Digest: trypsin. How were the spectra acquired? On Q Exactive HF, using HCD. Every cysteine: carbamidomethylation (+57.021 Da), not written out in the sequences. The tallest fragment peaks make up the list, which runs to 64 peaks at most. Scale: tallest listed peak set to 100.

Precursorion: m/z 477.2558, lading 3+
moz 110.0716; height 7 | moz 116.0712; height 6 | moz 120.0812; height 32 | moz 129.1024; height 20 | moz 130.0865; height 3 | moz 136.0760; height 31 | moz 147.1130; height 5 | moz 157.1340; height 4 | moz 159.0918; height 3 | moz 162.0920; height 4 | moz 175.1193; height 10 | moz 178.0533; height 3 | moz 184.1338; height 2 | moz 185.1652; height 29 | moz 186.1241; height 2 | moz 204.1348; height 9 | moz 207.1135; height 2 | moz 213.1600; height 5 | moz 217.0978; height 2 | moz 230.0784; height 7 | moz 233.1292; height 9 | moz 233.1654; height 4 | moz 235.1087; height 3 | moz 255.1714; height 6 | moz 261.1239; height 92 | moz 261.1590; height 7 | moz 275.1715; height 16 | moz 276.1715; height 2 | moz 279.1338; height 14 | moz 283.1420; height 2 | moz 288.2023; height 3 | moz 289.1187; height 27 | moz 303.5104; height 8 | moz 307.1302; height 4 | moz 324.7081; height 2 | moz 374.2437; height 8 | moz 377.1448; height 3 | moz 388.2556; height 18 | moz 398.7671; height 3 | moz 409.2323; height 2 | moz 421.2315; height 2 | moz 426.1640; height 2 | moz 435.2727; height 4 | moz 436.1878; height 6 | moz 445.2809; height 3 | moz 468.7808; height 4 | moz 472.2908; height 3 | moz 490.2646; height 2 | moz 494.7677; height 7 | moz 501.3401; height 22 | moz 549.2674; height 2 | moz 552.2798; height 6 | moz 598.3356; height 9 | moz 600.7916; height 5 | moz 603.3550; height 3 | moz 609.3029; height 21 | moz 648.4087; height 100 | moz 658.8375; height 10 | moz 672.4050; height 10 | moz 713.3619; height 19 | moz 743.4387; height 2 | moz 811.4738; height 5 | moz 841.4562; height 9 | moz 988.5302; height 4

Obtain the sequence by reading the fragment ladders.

The precursor sits at m/z 477.2558 with charge 3+, so the neutral mass is 1428.746 Da.

Reading the y ions from the C-terminus, with water plus a proton (19.018) as the start:
y1 175.1193: +156.1015 = R
y2 288.2023: +113.0830 = L/I
y3 435.2727: +147.0704 = F
y4 598.3356: +163.0629 = Y
y5 713.3619: +115.0263 = D
y6 841.4562: +128.0943 = K
y7 988.5302: +147.0740 = F
Subtracting the last y ion from MH+: 441.22 = a gap, not read here

Result: [gap 441.22]FKDYFLR, incomplete where a mass is shown. Mass does not tell L from I, so L stands for either.

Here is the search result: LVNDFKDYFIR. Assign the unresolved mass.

LVND accounts for the 441.22 gap (calc. 441.222).
Peptide mass: 1428.740 Da (calculated).

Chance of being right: 99%
Peak assignments: 120.08 imm. F; 136.08 imm. Y; 175.12 y1; 185.17 a2; 213.16 b2; 288.20 y2; 377.14 int(NDF); 421.23 y6++; 426.16 int(DYF); 435.27 y3; 494.77 y7++; 552.28 y8++; 598.34 y4; 600.79 y9-NH3++; 609.30 y9++; 658.84 y10++; 713.36 y5; 841.46 y6; 988.53 y7